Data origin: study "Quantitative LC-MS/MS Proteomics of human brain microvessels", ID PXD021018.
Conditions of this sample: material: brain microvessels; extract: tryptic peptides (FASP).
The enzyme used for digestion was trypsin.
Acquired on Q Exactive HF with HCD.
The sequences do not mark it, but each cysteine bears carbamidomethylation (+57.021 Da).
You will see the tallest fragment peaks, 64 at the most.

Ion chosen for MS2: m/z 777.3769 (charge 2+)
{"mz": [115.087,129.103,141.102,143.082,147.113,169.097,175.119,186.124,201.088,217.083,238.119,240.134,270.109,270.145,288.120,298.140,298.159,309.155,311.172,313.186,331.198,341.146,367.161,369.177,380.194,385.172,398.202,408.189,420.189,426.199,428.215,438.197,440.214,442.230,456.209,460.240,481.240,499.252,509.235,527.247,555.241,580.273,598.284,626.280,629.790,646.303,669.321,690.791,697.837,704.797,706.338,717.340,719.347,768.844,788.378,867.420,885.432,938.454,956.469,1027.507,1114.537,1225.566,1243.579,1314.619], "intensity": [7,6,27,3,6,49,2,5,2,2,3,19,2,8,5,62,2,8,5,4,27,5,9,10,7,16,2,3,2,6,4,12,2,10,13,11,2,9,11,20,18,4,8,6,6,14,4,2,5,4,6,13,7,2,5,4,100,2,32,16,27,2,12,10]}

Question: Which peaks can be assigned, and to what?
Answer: y1 = 147.113; y3 = 331.198; y4 = 460.240; y6 = 646.303; y7 = 717.340; y8 = 788.378; y9 = 885.432; y10 = 956.469; y11 = 1027.507; y12 = 1114.537; y13 = 1243.579; y14 = 1314.619; y15++ = 706.338; b2 = 143.082; b3 = 240.134; b4 = 311.172; b5 = 440.214; b6 = 527.247; b7 = 598.284; b8 = 669.321; y1-H2O = 129.103; y3-H2O = 313.186; y4-H2O = 442.230; y9-H2O = 867.420; y10-H2O = 938.454; y13-H2O = 1225.566; b6-H2O = 509.235; b7-H2O = 580.273; a2 = 115.087; a6 = 499.252; internal AP-CO = 141.102; internal AP = 169.097; internal AE = 201.088; internal ES = 217.083; internal AES-H2O = 270.109; internal AES = 288.120; internal PAE = 298.140; internal APAE = 369.177; internal PAES = 385.172; internal PAAGE = 426.199; internal PAESA = 456.209; internal PAAGEE = 555.241

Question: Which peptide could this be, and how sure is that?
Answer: AAPAESAAPAAGEEPSK (99%)

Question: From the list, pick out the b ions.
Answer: b2, b3, b4, b5, b6, b7 and b8.

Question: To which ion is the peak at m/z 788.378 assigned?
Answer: The ion observed at m/z 788.378 is y8. It represents the last 8 residues (AAGEEPSK), charge 1+.